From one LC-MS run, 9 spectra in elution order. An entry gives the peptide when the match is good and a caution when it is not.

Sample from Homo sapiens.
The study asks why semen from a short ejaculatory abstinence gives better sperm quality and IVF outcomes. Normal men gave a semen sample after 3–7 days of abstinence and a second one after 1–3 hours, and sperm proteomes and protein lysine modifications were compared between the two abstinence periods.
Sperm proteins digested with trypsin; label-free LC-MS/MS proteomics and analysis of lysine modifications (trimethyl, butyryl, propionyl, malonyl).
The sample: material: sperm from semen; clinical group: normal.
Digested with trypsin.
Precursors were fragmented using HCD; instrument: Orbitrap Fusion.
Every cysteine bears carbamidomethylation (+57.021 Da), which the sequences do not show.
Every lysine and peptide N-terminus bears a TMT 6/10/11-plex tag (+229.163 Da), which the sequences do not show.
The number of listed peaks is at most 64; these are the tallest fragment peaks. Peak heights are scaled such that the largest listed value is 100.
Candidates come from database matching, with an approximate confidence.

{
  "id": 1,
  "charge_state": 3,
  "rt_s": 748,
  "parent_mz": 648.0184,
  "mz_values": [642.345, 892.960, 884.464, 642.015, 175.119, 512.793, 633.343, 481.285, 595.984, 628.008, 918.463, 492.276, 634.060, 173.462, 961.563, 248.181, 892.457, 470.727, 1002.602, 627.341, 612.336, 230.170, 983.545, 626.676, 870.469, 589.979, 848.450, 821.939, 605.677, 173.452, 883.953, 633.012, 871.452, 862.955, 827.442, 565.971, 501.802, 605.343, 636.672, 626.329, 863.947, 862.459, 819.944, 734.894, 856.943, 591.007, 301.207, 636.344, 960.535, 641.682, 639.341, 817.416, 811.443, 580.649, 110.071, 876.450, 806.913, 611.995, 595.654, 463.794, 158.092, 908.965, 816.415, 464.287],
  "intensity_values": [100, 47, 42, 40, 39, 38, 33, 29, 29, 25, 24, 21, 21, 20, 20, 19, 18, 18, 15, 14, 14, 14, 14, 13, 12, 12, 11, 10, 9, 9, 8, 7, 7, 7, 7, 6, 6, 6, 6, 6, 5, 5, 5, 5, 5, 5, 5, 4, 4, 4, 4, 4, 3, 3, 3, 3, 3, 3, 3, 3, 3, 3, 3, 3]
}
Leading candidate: KTQADTTQNLGER with a sodium ion in place of a proton (+21.982 Da); the site is not settled, long shot, 35%
Ions assigned: 158.09 y1-NH3, 175.12 y1, 230.17 tag ion, 512.79 b5++, 642.02 precursor-H2O+++, 642.35 precursor-NH3+++, 734.89 b9++, 817.42 y7, 819.94 b11++, 884.46 b12++, 918.46 y8

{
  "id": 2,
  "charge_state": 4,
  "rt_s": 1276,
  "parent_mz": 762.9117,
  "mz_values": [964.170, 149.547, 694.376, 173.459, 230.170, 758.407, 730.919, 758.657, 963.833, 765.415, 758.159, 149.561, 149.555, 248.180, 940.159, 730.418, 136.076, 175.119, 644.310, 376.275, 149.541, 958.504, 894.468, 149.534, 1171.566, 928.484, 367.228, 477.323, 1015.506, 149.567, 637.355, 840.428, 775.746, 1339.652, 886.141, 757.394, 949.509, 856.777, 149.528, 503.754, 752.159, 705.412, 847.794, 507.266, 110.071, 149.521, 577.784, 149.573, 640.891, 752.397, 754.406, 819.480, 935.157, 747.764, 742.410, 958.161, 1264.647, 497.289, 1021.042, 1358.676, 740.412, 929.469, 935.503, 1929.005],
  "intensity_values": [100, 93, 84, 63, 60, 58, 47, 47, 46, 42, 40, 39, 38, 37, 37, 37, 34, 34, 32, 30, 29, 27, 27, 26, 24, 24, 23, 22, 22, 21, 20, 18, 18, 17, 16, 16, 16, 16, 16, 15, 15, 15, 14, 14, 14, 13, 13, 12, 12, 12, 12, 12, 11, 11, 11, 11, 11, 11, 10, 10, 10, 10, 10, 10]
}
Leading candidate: HINESLKELNCEEKENFAR via the M+1 peak, likely, 80%
Ions assigned: 110.07 H immonium, 175.12 y1, 230.17 tag ion, 367.23 b1, 497.29 y6++, 507.27 y4, 640.89 b7++, 705.41 b8++, 758.16 precursor-H2O++++, 758.41 precursor-NH3++++, 758.66 precursor-NH3++++ 13C, 775.75 y15+++, 847.79 b15+++, 856.78 y17+++, 894.47 y18+++, 958.50 b18+++

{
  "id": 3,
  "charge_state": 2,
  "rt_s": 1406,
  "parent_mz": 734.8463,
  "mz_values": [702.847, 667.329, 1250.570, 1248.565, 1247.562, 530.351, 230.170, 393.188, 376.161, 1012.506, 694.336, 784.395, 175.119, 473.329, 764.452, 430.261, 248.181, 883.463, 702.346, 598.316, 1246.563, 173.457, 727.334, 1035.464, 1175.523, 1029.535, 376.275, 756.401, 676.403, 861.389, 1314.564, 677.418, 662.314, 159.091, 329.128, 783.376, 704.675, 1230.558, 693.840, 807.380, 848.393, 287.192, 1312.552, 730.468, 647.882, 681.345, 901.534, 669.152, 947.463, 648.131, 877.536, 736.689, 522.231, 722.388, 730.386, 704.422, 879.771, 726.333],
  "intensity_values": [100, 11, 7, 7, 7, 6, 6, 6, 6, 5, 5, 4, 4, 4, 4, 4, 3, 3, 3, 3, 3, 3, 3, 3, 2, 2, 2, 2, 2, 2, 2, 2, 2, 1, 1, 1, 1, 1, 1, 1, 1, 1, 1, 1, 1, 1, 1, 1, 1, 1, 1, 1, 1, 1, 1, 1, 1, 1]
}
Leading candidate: GM[Oxidation]NNWVEW[Dioxidation]R, toss-up, 40%
Ions assigned: 159.09 W immonium, 175.12 y1, 230.17 tag ion, 287.19 b1, 376.16 y2-NH3, 393.19 y2, 522.23 y3, 598.32 b4-CH4SO, 662.31 b4, 702.85 precursor-CH4SO++, 726.33 precursor-NH3++, 784.40 b5-CH4SO, 807.38 y5, 848.39 b5, 883.46 b6-CH4SO, 947.46 b6, 1012.51 b7-CH4SO, 1035.46 y7

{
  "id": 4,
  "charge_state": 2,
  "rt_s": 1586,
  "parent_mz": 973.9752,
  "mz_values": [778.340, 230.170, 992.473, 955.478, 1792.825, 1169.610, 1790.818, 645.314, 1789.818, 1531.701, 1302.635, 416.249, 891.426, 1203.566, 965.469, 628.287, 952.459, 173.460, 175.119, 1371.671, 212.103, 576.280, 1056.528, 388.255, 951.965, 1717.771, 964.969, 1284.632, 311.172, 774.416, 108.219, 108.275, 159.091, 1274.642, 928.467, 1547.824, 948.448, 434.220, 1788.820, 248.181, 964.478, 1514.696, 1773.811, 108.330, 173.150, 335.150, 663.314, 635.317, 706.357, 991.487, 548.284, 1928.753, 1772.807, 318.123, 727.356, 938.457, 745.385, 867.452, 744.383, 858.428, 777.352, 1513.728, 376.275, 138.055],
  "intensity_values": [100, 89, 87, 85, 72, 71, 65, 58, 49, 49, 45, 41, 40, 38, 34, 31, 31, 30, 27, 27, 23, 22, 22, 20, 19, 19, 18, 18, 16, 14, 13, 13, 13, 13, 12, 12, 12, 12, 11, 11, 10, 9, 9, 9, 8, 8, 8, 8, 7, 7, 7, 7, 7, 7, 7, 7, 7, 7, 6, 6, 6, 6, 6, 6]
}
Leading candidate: WCSN[Deamidated]LTPNVPNVCR, near certain, 99%
Calculated mass: 1945.9341 Da | From protein: Sperm acrosome membrane-associated protein 3 (SPACA3, Q8IXA5)
Ions assigned: 159.09 W immonium, 175.12 y1, 212.10 int PN, 230.17 tag ion, 311.17 int PNV, 318.12 y2-NH3, 335.15 y2, 388.26 a1, 416.25 b1, 434.22 y3, 548.28 a2, 576.28 b2, 628.29 y5-NH3, 635.32 a3, 645.31 y5, 663.31 b3, 727.36 y6-NH3, 744.38 y6, 778.34 b4, 858.43 y7, 891.43 b5, 938.46 y8-NH3, 955.48 y8, 964.48 a6, 964.97 precursor-H2O++, 965.47 precursor-NH3++, 992.47 b6, 1056.53 y9, 1169.61 y10, 1203.57 b8, 1274.64 a9, 1284.63 y11, 1302.64 b9, 1371.67 y12, 1513.73 b11, 1531.70 y13

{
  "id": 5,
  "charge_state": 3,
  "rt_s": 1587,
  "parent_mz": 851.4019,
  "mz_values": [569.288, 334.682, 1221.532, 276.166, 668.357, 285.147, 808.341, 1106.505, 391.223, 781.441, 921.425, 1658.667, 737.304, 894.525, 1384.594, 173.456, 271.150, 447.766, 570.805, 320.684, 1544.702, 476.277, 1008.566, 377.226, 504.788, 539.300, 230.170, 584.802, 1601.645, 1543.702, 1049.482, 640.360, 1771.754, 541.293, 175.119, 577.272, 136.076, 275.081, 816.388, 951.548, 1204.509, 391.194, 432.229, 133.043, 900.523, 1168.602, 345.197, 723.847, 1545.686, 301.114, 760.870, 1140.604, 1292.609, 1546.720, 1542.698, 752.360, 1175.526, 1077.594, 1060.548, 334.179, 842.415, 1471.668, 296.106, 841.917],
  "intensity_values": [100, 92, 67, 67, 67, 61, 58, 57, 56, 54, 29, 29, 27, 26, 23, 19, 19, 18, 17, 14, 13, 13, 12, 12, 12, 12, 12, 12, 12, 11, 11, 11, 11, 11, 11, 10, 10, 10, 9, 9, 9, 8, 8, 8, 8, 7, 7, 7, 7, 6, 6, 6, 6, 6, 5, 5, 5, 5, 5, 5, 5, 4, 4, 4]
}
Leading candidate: DSHVLLGGCYN[Deamidated]GQIACWDTR, near certain, 99%
Calculated mass: 2551.1787 Da | From protein: Dynein axonemal intermediate chain 2 (DNAI2, Q9GZS0)
Ions assigned: 133.04 C(cam) immonium, 136.08 Y immonium, 175.12 y1, 230.17 tag ion, 275.08 int GGC, 276.17 y2, 285.15 b3++, 301.11 int N[Deamidated]GQ, 334.68 b4++, 345.20 b1, 391.19 y3, 391.22 b5++, 432.23 b2, 447.77 b6++, 476.28 b7++, 504.79 b8++, 541.29 a3, 569.29 b3, 577.27 y4, 584.80 b9++, 640.36 a4, 668.36 b4, 723.85 b11++, 737.30 y5, 752.36 b12++, 781.44 b5, 808.34 y6, 816.39 b13++, 894.53 b6, 921.43 y7, 951.55 b7, 1008.57 b8, 1049.48 y8, 1106.51 y9, 1140.60 a9, 1168.60 b9, 1204.51 y10-NH3, 1221.53 y10, 1384.59 y11, 1601.65 y13, 1658.67 y14, 1771.75 y15

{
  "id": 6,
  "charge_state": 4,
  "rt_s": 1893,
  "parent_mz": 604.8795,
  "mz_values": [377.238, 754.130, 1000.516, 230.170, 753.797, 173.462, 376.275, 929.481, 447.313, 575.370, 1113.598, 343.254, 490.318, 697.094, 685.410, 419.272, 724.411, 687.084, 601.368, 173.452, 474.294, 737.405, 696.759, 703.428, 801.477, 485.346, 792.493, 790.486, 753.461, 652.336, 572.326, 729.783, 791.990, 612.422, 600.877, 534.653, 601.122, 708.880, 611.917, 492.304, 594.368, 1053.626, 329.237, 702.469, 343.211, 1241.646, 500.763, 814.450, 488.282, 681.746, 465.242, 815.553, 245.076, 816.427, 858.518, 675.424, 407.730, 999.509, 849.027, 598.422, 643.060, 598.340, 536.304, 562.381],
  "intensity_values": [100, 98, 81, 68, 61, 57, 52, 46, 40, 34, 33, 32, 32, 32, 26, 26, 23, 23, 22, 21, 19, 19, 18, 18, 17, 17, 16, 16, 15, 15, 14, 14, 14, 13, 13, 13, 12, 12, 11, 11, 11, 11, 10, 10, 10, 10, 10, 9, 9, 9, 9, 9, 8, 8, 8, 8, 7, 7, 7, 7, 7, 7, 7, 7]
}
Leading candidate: VAIVKPGVPMEIVLNK with a sodium ion in place of a proton (+21.982 Da) (unlocalised), very likely, 90%
From protein: Hypoxia up-regulated protein 1 (HYOU1, Q9Y4L1)
Ions assigned: 230.17 tag ion, 329.24 b1, 376.28 y1, 485.35 b5++, 490.32 y2, 562.38 b7++, 611.92 b8++, 612.42 b4, 696.76 y15+++, 697.09 y15+++ 13C, 702.47 y4, 724.41 y11++, 801.48 b11++, 815.55 y5

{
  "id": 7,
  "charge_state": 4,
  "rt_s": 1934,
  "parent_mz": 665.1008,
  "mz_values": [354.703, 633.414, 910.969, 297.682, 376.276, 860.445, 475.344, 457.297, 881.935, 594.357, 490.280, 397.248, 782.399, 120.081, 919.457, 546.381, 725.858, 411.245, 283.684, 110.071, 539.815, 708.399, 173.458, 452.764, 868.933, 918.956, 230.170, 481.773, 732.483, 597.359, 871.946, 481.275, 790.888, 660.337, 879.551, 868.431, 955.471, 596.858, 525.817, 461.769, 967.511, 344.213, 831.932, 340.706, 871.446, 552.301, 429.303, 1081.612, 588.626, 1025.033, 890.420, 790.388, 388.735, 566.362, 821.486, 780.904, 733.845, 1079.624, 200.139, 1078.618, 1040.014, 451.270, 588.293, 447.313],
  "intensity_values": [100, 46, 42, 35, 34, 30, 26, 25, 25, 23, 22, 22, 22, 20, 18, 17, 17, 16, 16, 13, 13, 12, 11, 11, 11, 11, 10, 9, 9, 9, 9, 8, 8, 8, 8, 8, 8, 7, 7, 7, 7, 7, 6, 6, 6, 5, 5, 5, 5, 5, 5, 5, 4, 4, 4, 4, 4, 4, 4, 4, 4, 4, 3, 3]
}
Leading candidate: NLHNITGVLM[Oxidation]TDSDFVSAVK and a sodium ion in place of a proton (+21.982 Da), position not fixed by the fragments, very likely, 90%
From protein: A-kinase anchor protein 4 (AKAP4, Q5JQC9)
Ions assigned: 110.07 H immonium, 120.08 F immonium, 230.17 tag ion, 297.68 b3++, 344.21 b1, 354.70 b4++, 376.28 y1, 411.25 b5++, 429.30 a2, 452.76 b6-H2O++, 457.30 b2, 461.77 b6++, 475.34 y2, 481.28 b7-H2O++, 481.77 b7-H2O++ 13C, 490.28 b7++, 539.82 b8++, 546.38 y3, 566.36 a3, 594.36 b3, 633.41 y4, 660.34 y10++, 708.40 b4, 732.48 y5, 821.49 b5, 879.55 y6, 1078.62 b8, 1079.62 b8 13C, 1081.61 y8

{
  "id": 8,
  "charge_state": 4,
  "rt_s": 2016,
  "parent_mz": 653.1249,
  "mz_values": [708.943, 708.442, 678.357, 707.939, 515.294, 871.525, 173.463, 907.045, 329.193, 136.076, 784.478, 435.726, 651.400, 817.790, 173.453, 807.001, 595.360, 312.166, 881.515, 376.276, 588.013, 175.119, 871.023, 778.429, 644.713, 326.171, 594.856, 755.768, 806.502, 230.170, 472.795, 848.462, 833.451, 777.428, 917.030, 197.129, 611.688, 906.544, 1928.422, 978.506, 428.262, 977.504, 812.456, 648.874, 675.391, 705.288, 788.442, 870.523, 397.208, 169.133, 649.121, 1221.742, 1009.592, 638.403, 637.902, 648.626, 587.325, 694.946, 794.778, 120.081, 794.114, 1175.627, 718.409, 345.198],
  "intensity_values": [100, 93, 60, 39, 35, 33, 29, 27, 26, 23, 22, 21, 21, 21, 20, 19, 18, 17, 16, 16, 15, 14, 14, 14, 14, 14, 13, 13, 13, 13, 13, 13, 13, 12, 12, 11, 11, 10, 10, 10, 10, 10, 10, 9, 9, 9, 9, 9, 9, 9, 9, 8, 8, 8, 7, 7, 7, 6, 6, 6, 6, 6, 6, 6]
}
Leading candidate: DLEKPFLLPVEAVYSVPGR and a sodium ion in place of a proton (+21.982 Da), position not fixed by the fragments, very likely, 90%
From protein: Elongation factor Tu, mitochondrial (TUFM, P49411)
Ions assigned: 120.08 F immonium, 136.08 Y immonium, 175.12 y1, 230.17 tag ion, 312.17 y3-NH3, 329.19 y3, 345.20 b1, 428.26 y4, 472.80 b4++, 515.29 y5, 587.33 b3, 594.86 b6++, 595.36 b6++ 13C, 648.63 precursor-H2O++++, 648.87 precursor-H2O++++ 13C, 649.12 precursor-H2O++++ 13C2, 651.40 b7++, 678.36 y6, 707.94 b8++, 755.77 y18+++, 777.43 y7, 833.45 y15++, 848.46 y8, 881.52 b11++, 917.03 b12++

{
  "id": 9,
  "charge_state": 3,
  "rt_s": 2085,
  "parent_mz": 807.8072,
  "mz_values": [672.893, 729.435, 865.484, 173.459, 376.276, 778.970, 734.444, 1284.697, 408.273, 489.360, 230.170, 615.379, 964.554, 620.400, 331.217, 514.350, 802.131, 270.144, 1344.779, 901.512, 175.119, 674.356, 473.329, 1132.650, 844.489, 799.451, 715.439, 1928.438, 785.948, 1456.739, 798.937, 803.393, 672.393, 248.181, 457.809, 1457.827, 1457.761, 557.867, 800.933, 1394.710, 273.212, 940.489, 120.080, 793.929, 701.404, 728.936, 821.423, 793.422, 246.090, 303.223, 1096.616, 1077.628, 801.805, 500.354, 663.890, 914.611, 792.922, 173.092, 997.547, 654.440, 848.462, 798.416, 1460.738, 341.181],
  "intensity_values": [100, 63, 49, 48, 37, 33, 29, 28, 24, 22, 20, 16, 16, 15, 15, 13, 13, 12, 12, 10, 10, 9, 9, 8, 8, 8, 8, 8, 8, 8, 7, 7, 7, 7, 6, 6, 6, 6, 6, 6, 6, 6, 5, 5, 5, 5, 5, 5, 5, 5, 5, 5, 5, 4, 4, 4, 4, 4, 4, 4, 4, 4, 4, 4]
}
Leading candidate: KLDVLSN[Deamidated]DLVMNMLK, near certain, 99%
Calculated mass: 2420.3991 Da | From protein: Fructose-1,6-bisphosphatase 1 (FBP1, P09467)
Ions assigned: 230.17 tag ion, 246.09 int MN, 376.28 y1, 408.27 b3++, 457.81 b4++, 489.36 y2, 514.35 b5++, 557.87 b6++, 615.38 b7++, 620.40 y3, 663.89 b8-H2O++, 672.89 b8++, 729.44 b9++, 734.44 y4, 778.97 b10++, 801.81 precursor-H2O+++, 802.13 precursor-NH3+++, 844.49 b11++, 848.46 y5-NH3, 865.48 y5, 901.51 b12++, 914.61 b4, 964.55 y6, 1077.63 y7, 1344.78 b8